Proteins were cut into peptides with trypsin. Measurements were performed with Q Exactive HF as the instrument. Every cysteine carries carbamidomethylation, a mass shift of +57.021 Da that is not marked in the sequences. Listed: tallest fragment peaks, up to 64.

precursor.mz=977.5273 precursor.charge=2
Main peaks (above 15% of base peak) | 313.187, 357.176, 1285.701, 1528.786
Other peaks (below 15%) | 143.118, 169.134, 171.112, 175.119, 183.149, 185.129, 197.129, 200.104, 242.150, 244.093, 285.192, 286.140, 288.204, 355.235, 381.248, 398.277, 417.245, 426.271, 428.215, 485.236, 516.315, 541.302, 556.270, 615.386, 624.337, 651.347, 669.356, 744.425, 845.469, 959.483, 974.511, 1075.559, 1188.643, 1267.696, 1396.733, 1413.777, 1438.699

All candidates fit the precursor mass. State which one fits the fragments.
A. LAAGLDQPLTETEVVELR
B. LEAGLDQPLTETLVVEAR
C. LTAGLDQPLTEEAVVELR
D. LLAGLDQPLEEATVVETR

Answer: A
The b and y ions that match come to 17 for A, 1 for B, 5 for C and 2 for D.

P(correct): 98%
Explained peaks:
m/z 1285.701: y11
m/z 1528.786: y13
m/z 357.176: LDQ internal
m/z 313.187: b4
m/z 1075.559: y9
m/z 288.204: y2
m/z 185.129: b2
m/z 845.469: y7
m/z 398.277: a5
m/z 417.245: y3
m/z 1396.733: y12-NH3
m/z 175.119: y1
m/z 242.150: AGL internal
m/z 516.315: y4
m/z 974.511: y8
m/z 285.192: a4
m/z 541.302: b6
m/z 286.140: GLD internal
m/z 1188.643: y10
m/z 244.093: DQ internal
m/z 615.386: y5
m/z 426.271: b5
m/z 1267.696: y11-H2O
m/z 143.118: GL-CO internal
m/z 651.347: b7-H2O
m/z 171.112: GL internal
m/z 200.104: AAG internal
m/z 669.356: b7
m/z 744.425: y6